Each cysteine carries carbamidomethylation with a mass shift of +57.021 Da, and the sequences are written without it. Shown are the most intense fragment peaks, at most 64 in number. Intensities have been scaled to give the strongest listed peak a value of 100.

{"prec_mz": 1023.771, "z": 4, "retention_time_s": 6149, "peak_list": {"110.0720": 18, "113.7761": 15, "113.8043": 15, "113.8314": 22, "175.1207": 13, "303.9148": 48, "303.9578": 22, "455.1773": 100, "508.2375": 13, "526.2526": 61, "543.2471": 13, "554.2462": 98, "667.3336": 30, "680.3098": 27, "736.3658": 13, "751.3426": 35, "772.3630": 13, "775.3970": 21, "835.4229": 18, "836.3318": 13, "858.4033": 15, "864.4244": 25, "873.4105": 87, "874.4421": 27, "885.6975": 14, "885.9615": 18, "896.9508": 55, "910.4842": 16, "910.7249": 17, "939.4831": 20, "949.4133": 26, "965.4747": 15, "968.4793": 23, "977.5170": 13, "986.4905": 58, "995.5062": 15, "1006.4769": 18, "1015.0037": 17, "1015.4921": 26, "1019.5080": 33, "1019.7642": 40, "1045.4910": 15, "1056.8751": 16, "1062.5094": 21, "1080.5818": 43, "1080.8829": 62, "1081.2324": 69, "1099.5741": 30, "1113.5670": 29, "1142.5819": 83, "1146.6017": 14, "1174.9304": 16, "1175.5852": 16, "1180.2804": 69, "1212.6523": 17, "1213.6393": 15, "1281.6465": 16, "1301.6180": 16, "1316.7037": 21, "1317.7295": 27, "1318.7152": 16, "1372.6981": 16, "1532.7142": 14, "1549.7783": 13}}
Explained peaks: 175.1207 y1+ +R, 543.2471 y4+ +CHA, 680.3098 y5+ +H, 751.3426 y6+ +A, 864.4244 y7+ +I, 977.5170 y8+ +L, 896.9508 y15++, 965.4747 y16++ +H, 1045.4910 y17++ +C, 1056.8751 y27+++, 1113.5670 y29+++ +VA, 1142.5819 y30+++ +S, 1180.2804 y31+++ +L, 455.1773 b4+, 554.2462 b5+ +V, 667.3336 b6+ +L, 1372.6981 b25++, 736.3658 b7-H2O+, 835.4229 b8-H2O+, 1549.7783 b28-NH3++, 526.2526 a5+, 1019.5080 prec-NH3++++, 110.0720 Imm-H, 1019.7642 prec-NH3++++ isotope
Rank 1: [-17.0265]-QIDDVLSVASVRPAVLQVECHPYLAQNELIAHCHAR
Posterior probability: 90%
Alternatives: none close
Modified residues: cyclisation to pyroglutamate on the N-terminus
Explained intensity: 46%
Cleavages seen: 15 of 35
Source protein: Aldo-keto reductase family 1 member A1 (Akr1a1, Q9JII6)
Location: 168-203

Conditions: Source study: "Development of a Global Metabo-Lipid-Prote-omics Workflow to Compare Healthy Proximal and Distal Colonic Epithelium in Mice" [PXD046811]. The sample was obtained from Mus musculus. Sample conditions: genotype: wild type; health: healthy. Cleaved with trypsin. The peptide ions were fragmented by HCD; the mass spectrometer was Q Exactive HF-X.